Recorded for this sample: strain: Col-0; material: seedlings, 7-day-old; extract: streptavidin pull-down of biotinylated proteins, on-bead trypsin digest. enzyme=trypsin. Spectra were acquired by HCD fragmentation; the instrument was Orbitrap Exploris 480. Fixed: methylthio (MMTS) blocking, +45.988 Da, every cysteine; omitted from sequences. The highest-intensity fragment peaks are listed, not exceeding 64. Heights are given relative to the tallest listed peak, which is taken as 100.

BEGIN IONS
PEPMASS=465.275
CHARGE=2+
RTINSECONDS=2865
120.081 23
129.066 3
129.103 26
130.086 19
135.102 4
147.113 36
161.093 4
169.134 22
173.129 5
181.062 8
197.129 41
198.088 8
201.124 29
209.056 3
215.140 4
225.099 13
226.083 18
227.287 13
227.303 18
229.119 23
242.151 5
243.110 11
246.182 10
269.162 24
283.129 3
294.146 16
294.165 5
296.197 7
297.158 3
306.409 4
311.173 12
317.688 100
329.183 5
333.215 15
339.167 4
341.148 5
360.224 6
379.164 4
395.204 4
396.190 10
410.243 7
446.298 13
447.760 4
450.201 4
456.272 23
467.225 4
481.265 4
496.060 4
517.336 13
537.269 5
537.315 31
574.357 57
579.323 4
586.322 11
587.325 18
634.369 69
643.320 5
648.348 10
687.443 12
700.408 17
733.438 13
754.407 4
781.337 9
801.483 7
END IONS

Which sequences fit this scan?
{"QNIGALSVK": "99%"}

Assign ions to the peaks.
ion	m/z
y6	574.357
y1	147.113
y1-H2O	129.103
prec-H2O++	456.272
y1-NH3	130.086
b2-NH3	226.083
y3	333.215
b2-H2O	225.099
y5	517.336
y4	446.298
y7	687.443
b2	243.110
y2	246.182
b4-NH3	396.190
y8	801.483
internal-IGA	242.151
internal-GALS	329.183
b6-H2O	579.323
b4-H2O	395.204
y4-NH3++	215.140
b5-NH3	467.225
b3-NH3	339.167